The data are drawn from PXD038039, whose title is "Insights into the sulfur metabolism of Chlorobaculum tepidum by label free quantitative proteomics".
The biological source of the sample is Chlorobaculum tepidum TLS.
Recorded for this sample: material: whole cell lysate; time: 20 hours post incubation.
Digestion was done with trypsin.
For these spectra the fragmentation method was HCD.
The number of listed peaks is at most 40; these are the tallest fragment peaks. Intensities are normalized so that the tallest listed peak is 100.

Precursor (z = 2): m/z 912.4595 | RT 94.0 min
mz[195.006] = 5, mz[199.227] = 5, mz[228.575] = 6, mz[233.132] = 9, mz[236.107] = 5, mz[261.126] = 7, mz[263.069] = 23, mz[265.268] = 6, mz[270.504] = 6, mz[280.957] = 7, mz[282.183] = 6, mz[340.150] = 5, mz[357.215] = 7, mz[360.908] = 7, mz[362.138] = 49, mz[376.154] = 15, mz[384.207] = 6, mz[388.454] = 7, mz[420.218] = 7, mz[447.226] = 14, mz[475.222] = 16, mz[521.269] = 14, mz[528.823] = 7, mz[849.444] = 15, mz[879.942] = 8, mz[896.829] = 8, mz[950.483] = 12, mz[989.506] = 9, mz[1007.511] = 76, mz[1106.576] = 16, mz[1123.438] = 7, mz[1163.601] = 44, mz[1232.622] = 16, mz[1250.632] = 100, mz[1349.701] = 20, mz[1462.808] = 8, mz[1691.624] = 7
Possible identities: {"VDM[Oxidation]LVSGVGTGGTITGTSR": "99%"}
PTMs: oxidation on M3
Molecular formula: C74H130N22O29S
Bond coverage: 10 of 18
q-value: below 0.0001
Protein: cysteine synthase (cysK, Q8KEI9)
Protein positions: 170-188
Organism: Chlorobaculum tepidum
Neutral mass: 1822.904 Da
Stretches of unproven order: V1-M3, G11-I14, G16-R19
Peak annotations:
mz[195.006] = 5 unknown, mz[199.227] = 5 unknown, mz[228.575] = 6 unknown, mz[233.132] = 9 internal-M[Oxidation]L-CO, mz[236.107] = 5 unknown, mz[261.126] = 7 internal-M[Oxidation]L, mz[263.069] = 23 internal-DM[Oxidation], mz[265.268] = 6 unknown, mz[270.504] = 6 unknown, mz[280.957] = 7 unknown, mz[282.183] = 6 unknown, mz[340.150] = 5 unknown, mz[357.215] = 7 internal-LVSG, mz[360.908] = 7 unknown, mz[362.138] = 49 b3, mz[376.154] = 15 internal-DM[Oxidation]L, mz[384.207] = 6 unknown, mz[388.454] = 7 unknown, mz[420.218] = 7 y4, mz[447.226] = 14 a4, mz[475.222] = 16 b4, mz[521.269] = 14 y5, mz[528.823] = 7 unknown, mz[849.444] = 15 y9, mz[879.942] = 8 unknown, mz[896.829] = 8 unknown, mz[950.483] = 12 y10, mz[989.506] = 9 y11-H2O, mz[1007.511] = 76 y11, mz[1106.576] = 16 y12, mz[1123.438] = 7 unknown, mz[1163.601] = 44 y13, mz[1232.622] = 16 y14-H2O, mz[1250.632] = 100 y14, mz[1349.701] = 20 y15, mz[1462.808] = 8 unknown, mz[1691.624] = 7 unknown